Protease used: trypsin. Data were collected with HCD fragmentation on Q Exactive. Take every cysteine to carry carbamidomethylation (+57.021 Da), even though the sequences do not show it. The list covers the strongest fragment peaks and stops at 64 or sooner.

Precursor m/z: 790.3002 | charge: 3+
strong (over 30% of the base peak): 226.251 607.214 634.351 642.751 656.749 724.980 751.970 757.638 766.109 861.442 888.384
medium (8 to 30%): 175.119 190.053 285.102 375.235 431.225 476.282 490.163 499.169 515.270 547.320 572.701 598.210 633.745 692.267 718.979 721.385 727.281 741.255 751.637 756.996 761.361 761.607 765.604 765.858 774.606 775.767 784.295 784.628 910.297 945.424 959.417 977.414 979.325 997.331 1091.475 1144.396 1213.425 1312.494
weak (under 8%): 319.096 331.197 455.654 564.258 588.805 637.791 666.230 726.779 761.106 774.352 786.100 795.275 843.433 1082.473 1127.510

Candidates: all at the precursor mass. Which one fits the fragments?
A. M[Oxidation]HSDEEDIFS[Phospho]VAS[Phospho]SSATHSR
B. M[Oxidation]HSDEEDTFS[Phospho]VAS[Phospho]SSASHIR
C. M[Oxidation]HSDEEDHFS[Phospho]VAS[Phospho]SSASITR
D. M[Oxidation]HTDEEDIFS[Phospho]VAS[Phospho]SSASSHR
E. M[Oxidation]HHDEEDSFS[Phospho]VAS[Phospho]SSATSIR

E: M[Oxidation]HHDEEDSFS[Phospho]VAS[Phospho]SSATSIR.

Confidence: near certain, 98%
What each peak is: 757.638 precursor-H3PO4(3+) | 607.214 b10-H3PO4(2+) | 861.442 y9-H3PO4 | 656.749 b11-H3PO4(2+) | 888.384 y8 | 634.351 y6 | 547.320 y5 | 784.628 precursor-NH3(3+) | 721.385 y7 | 431.225 y9-H3PO4(2+) | 692.267 b12-H3PO4(2+) | 476.282 y4 | 997.331 b8 | 959.417 y9 | 910.297 b7 | 175.119 y1 | 499.169 b8(2+) | 375.235 y3 | 784.295 precursor-H2O(3+) | 490.163 b8-H2O(2+) | 1213.425 b10-H3PO4 | 741.255 b12(2+) | 1144.396 b9 | 285.102 b2 | 979.325 b8-H2O | 572.701 b9(2+) | 1312.494 b11-H3PO4 | 775.767 b13-H3PO4(2+) | 455.654 b7(2+) | 564.258 y11-H3PO4(2+) | 795.275 b6 | 1127.510 y11-H3PO4 | 637.791 y12-H3PO4(2+) | 666.230 b5